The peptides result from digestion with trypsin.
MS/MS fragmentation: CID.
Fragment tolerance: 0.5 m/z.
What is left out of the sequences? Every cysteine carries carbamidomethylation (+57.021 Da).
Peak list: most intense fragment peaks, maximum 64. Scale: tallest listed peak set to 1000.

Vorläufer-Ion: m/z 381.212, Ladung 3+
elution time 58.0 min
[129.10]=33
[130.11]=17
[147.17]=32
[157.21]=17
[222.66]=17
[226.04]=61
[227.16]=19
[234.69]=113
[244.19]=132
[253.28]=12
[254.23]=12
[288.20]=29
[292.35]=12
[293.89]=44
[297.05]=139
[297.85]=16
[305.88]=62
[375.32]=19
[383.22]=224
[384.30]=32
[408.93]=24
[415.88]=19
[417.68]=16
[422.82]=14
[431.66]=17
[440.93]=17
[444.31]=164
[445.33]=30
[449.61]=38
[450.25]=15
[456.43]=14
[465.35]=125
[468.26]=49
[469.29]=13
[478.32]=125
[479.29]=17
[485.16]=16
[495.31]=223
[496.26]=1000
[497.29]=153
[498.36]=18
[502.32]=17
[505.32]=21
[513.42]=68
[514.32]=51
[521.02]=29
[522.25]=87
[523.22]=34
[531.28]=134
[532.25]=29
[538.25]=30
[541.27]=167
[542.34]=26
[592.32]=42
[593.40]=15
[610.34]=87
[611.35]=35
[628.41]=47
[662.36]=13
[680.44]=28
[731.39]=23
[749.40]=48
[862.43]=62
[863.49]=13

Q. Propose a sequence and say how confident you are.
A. EDRLPSSLPK
Conf.: 98%
Not ruled out: nothing close

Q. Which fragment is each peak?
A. y1-H2O = 129.10, y1 = 147.17, y2 = 244.19, b3-H2O = 383.22, b3-H2O M+1 = 384.30, y4 = 444.31, y4 M+1 = 445.33, b4-H2O = 496.26, y5 = 531.28, y5 M+1 = 532.25, y6-H2O = 610.34, y6 = 628.41, b6-H2O = 680.44

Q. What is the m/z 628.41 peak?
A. The peak at m/z 628.41 comes from y6, that is, the last 6 residues (PSSLPK), charge 1+.

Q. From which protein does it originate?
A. SPOR domain-containing protein (B9G79_02770, A0A1Z3N5A6, Bdellovibrio bacteriovorus), residues 179 to 188.

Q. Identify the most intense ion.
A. The m/z 496.26 peak is b4-H2O, meaning the first 4 residues (EDRL), charge 1+ after loss of water.

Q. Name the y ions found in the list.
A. y1, y2, y4, y5 and y6.